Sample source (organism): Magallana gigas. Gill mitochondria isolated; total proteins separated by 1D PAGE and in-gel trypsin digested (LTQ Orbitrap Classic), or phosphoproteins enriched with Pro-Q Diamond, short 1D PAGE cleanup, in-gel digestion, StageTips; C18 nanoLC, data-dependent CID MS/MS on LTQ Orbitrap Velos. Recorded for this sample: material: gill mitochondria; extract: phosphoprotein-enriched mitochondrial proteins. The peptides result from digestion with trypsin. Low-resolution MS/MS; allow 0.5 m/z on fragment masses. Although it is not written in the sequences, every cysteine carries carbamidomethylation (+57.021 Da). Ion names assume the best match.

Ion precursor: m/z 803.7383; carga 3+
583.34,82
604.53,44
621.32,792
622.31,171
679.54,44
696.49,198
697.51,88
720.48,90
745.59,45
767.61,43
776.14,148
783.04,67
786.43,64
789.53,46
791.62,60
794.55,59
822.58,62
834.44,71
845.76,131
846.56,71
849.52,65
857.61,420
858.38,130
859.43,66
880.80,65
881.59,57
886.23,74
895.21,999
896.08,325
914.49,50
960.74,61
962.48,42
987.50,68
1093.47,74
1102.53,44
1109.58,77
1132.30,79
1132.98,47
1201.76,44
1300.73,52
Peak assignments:
- 895.21: b15++
- 621.32: y5
- 857.61: y14++
- 696.49: b6
- 622.31: y5 13C
- 776.14: y13++
- 845.76: b14++
- 720.48: y6
- 697.51: b6 13C
- 583.34: b5
- 1132.30: b19++
- 1109.58: y9
- 834.44: y7
- 987.50: b8
- 1300.73: b11
- 1201.76: b10
- 1102.53: b9
- 962.48: y8
Leading candidate: LLDQIIYQDVVM[Oxidation]QNVPDDFK, 99%
Mass error: -0.1 ppm; Explained intensity: 69%; Bond coverage: 12 of 19; Measured neutral mass: 2408.193 Da; Order not fixed by the main ion series: L1-I5, P16-F19